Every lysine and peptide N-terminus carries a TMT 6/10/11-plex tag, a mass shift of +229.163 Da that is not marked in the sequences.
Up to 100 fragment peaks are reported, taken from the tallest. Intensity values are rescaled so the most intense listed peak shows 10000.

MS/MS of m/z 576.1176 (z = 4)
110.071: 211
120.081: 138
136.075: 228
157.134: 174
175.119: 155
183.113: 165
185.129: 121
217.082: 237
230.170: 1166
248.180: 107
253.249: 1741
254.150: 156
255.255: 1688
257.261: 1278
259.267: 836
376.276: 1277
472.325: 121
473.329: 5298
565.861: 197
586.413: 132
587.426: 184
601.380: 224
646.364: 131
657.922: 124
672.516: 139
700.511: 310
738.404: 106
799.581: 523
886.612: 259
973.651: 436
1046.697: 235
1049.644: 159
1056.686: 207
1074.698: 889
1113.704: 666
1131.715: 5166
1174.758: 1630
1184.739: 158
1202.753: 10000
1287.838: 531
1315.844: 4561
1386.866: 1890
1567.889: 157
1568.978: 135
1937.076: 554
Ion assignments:
157.134 int(AL-CO)
185.129 int(AL)
217.082 int(SE)
230.170 whole tag
376.276 y1+
473.329 y2+
586.413 y3+
587.426 b1+
672.516 a2+
700.511 b2+
799.581 b3+
886.612 b4+
973.651 b5+
1046.697 a6+
1056.686 b6-H2O+
1074.698 b6+
1113.704 b7-H2O+
1131.715 b7+
1174.758 a8+
1184.739 b8-H2O+
1202.753 b8+
1287.838 a9+
1315.844 b9+
1386.866 b10+
1568.978 b12-H2O+
Ranking:
- KIVSSTGALALSEIPK: 0.99
PTMs: only the fixed ones
Matched intensity: 81%
Backbone bonds with an ion: 13 of 15
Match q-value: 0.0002
Protein: Dihydrolipoyl dehydrogenase, mitochondrial (LPD, P31023)
Residues: 194-209
Organism: Pisum sativum

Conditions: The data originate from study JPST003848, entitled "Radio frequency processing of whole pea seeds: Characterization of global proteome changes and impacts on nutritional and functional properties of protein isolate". The analysed material came from Lathyrus oleraceus subsp. oleraceus. Sample conditions: material: seed protein isolate. Proteins were digested with trypsin. Instrument = Q Exactive.